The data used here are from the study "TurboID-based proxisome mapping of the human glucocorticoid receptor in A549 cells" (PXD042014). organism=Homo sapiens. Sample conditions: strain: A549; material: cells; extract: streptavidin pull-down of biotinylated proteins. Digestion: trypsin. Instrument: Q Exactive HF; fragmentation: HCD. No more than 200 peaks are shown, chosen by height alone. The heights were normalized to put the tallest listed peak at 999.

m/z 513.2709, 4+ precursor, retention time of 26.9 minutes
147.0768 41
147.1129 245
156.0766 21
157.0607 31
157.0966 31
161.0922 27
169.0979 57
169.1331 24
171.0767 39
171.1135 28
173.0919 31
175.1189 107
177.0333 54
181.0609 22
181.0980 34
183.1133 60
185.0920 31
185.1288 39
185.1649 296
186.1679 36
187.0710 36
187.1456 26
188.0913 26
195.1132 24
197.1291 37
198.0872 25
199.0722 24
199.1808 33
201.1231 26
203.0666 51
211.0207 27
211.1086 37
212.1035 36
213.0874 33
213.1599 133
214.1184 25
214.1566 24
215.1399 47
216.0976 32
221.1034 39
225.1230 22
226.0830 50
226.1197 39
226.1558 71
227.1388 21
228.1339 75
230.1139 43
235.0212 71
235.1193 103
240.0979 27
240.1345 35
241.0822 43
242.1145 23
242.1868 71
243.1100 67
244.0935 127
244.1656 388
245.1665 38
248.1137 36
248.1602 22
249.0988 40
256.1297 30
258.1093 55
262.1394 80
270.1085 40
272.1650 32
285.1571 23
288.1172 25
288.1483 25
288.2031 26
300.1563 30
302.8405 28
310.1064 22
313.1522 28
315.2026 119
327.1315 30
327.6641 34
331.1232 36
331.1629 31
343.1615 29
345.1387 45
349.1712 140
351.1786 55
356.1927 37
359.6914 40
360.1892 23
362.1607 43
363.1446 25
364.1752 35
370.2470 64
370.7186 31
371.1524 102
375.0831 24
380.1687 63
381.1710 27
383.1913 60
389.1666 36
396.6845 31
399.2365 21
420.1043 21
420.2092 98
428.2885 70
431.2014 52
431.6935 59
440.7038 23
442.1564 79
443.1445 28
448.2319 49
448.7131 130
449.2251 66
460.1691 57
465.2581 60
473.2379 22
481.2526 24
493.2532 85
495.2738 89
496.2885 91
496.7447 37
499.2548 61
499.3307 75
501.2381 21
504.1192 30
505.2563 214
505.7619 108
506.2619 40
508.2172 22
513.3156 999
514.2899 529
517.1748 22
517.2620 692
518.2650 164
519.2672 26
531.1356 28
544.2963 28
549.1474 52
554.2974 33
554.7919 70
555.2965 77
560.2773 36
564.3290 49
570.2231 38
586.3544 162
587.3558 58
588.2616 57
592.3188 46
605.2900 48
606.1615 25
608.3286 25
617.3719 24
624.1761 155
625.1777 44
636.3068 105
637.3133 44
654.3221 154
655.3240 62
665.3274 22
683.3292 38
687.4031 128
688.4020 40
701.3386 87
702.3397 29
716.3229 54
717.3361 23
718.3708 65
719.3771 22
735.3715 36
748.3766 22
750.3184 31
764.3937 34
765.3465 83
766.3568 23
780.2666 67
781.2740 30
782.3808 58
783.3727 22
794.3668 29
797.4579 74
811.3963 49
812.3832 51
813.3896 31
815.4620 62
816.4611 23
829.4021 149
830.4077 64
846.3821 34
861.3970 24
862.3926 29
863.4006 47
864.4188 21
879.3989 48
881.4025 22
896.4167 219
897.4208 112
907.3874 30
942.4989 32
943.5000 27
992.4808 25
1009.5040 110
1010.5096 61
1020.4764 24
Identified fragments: 147.1129 y1 +K, 262.1394 y2 +D, 349.1712 y3 +S, 420.2092 y4 +A, 517.2620 y5 +P, 654.3221 y6 +H, 327.6641 y6++, 782.3808 y7 +Q, 896.4167 y8 +N, 448.7131 y8++, 1009.5040 y9 +L, 505.2563 y9++, 554.7919 y10++ +V, 242.1868 b2 +LK, 370.2470 b3 +Q, 701.3386 b6 +ESD, 351.1786 b6++, 829.4021 b7 +Q, 942.4989 b8 +L, 544.2963 b14+++, 331.1629 y3-H2O, 499.2548 y5-H2O, 636.3068 y6-H2O, 765.3465 y7-NH3, 879.3989 y8-NH3, 992.4808 y9-NH3, 496.7447 y9-NH3++, 683.3292 b6-H2O, 811.3963 b7-H2O, 812.3832 b7-NH3, 256.1297 int. PAS, 327.1315 int. QES-H2O, 331.1232 int. SDQ, 345.1387 int. QES, 356.1927 int. LNQ, 380.1687 int. NQH, 460.1691 int. QESD, 473.2379 int. KQES, 493.2532 int. LNQH, 381.1710 int. NQH isotope, 505.7619 y9++ isotope, 506.2619 y9++ 2nd isotope, 518.2650 y5 isotope, 519.2672 y5 2nd isotope, 555.2965 y10++ isotope, 637.3133 y6-H2O isotope, 655.3240 y6 isotope, 702.3397 b6 isotope, 766.3568 y7-NH3 isotope, 813.3896 b7-NH3 isotope, 830.4077 b7 isotope, 897.4208 y8 isotope, 943.5000 b8 isotope, 1010.5096 y9 isotope
Potential peptides:
1. LKQESDQLVLNQHPASDK	0.99
Mods: none
Chemical formula: C87H144N26O31
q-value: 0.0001
Measured neutral mass: 2049.054 Da